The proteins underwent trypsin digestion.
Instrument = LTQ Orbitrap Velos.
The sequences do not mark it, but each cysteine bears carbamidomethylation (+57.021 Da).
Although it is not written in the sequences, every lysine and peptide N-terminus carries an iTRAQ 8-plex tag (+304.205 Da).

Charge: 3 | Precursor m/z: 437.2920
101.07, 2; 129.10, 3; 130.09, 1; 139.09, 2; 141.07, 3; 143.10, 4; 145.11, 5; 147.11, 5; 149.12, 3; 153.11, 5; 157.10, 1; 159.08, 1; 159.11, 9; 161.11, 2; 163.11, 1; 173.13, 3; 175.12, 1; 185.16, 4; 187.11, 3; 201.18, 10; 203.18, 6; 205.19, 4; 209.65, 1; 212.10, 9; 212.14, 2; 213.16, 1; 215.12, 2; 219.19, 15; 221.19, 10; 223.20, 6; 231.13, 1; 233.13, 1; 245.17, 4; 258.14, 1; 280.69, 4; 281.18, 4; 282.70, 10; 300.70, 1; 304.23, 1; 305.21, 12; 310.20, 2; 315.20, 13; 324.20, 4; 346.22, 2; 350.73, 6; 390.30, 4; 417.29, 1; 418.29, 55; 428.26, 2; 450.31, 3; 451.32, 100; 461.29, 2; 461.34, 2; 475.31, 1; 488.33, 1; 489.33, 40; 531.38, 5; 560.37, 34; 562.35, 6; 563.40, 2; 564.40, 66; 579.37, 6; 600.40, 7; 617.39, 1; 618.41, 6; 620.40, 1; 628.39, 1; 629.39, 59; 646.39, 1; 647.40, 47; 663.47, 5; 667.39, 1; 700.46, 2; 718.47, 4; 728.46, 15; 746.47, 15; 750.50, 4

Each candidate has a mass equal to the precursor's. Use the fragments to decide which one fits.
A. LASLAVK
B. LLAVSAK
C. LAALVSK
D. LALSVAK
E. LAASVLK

Option E, LAASVLK.

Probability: 0.99
What each peak is:
int. AS-H2O 141.07
int. AS 159.08
int. SV-CO 159.11
int. VL-CO 185.16
int. SV 187.11
int. VL 213.16
int. ASV 258.14
y2^2 282.70
whole tag 305.21
a1 390.30
b1 418.29
y1 451.32
b2 489.33
b3 560.37
y2 564.40
b4-H2O 629.39
b4 647.40
y3 663.47
a5 718.47
b5-H2O 728.46
b5 746.47
y4 750.50